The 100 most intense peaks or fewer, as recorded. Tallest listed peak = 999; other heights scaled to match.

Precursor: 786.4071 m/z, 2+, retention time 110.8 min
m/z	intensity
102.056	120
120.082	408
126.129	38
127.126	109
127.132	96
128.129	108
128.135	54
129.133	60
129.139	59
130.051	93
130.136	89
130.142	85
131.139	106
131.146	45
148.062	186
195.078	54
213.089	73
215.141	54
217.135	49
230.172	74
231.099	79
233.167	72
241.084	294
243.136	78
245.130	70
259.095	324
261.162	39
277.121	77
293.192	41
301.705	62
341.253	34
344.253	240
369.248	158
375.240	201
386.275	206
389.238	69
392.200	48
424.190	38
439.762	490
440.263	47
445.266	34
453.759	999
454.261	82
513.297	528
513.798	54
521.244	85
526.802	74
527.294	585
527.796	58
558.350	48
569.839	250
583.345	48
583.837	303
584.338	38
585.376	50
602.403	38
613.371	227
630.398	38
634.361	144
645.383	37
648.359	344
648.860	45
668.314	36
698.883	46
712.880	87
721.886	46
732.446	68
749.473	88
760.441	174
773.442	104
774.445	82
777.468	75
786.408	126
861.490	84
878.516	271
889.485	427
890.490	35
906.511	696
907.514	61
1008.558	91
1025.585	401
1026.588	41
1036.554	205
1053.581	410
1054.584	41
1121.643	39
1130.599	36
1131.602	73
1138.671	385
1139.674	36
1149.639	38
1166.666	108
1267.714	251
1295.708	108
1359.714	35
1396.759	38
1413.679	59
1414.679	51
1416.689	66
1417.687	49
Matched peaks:
mz,ion
148.062,y1 +E
386.275,b1 +[TMT6plex]-R
630.398,b3 +PF
777.468,b4 +F
906.511,b5 +E
453.759,b5++
1053.581,b6 +F
527.294,b6++
1166.666,b7 +L
583.837,b7++
1295.708,b8 +E
648.359,b8++
712.880,b9++ +E
130.051,y1-H2O
259.095,y2-H2O
613.371,b3-NH3
760.441,b4-NH3
889.485,b5-NH3
1036.554,b6-NH3
1149.639,b7-NH3
602.403,a3
749.473,a4
878.516,a5
1025.585,a6
1138.671,a7
1267.714,a8
786.408,prec++
215.141,internal LE-CO
217.135,internal PF-CO
233.167,internal FL-CO
243.136,internal LE
245.130,internal PF
261.162,internal FL
277.121,internal FE
392.200,internal PFF
424.190,internal FFE
521.244,internal PFFE
668.314,internal PFFEF
102.056,immonium E
120.082,immonium F
230.172,tag ion
126.129,reporter
127.126,reporter
127.132,reporter
128.129,reporter
128.135,reporter
129.133,reporter
129.139,reporter
130.136,reporter
130.142,reporter
131.139,reporter
131.146,reporter
454.261,b5++ iso1
527.796,b6++ iso1
584.338,b7++ iso1
648.860,b8++ iso1
890.490,b5-NH3 iso1
907.514,b5 iso1
1026.588,a6 iso1
1054.584,b6 iso1
1139.674,a7 iso1
Suggested sequence: [TMT6plex]-RPFFEFLEEE (confidence 0.99)
Modifications: a TMT 6/10/11-plex tag on the N-terminus | Monoisotopic mass: 1570.7870 Da | Intensity explained: 70% | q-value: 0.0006 | From protein: 4Fe-4S ferredoxin (Dhaf_0249, B8G0P8) | Residues the ladder does not order: P2-F3

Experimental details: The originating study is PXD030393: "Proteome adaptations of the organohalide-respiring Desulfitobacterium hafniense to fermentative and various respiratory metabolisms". Sample organism: Desulfitobacterium hafniense DCB-2. Cell pellets sonicated, SDS-solubilised, FASP digestion with Lys-C/trypsin, TMT10plex labelling, pooled, OFF-Gel fractionation into 12 fractions; nano RP C18 LC on Orbitrap Fusion Lumos, top-speed DDA with HCD. Experimental condition: strain: DCB-2; material: cells; extract: OFF-Gel peptide fraction; fraction: 01. The proteins had been digested by trypsin. Which instrument and fragmentation? Orbitrap Fusion Lumos and HCD.